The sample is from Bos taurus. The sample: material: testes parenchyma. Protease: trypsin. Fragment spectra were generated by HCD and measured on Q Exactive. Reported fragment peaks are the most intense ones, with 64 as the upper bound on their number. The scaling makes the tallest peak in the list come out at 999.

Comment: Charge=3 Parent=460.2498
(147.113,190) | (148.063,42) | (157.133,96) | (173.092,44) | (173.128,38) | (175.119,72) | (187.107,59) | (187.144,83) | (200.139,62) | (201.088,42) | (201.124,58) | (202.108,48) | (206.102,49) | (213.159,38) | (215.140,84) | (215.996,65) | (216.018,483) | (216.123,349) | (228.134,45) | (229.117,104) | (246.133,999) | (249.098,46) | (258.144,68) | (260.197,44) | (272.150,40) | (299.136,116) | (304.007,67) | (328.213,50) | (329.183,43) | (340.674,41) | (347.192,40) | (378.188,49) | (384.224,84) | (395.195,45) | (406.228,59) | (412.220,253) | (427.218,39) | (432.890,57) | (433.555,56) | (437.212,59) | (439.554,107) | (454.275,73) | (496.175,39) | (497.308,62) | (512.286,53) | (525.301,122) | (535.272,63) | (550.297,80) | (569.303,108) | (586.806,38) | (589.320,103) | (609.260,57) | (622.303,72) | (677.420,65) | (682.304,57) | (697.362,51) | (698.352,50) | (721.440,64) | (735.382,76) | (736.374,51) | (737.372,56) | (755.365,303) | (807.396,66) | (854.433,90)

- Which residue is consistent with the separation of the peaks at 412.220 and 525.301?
  The gap comes to 113.081. The residue that fits is leucine or isoleucine (L/I), residue mass 113.084.

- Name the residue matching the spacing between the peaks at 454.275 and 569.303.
  The interval measures 115.028 and matches aspartate (D), residue mass 115.027.

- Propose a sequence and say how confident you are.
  {"PSNLLVGEDGHIK": "99%"}

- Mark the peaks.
  y1 147.113
y2 260.197
y4 454.275
y5 569.303
y6 698.352
y7 755.365
y7^2+ 378.188
y8 854.433
b3 299.136
b4 412.220
b5 525.301
y6-H2O^2+ 340.674
y7-H2O 737.372
y11-NH3^2+ 589.320
b4-NH3 395.195
a4 384.224
a5 497.308

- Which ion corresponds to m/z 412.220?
  At m/z 412.220: b4, corresponding to the first 4 residues (PSNL), charge 1+.

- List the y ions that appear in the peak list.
  y1, y2, y4, y5, y6, y7 and y8.

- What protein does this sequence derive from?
  calcium/calmodulin-dependent protein kinase (CAMKK2, A0A3Q1LWT7), residues 346 to 358.

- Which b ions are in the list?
  b3, b4 and b5.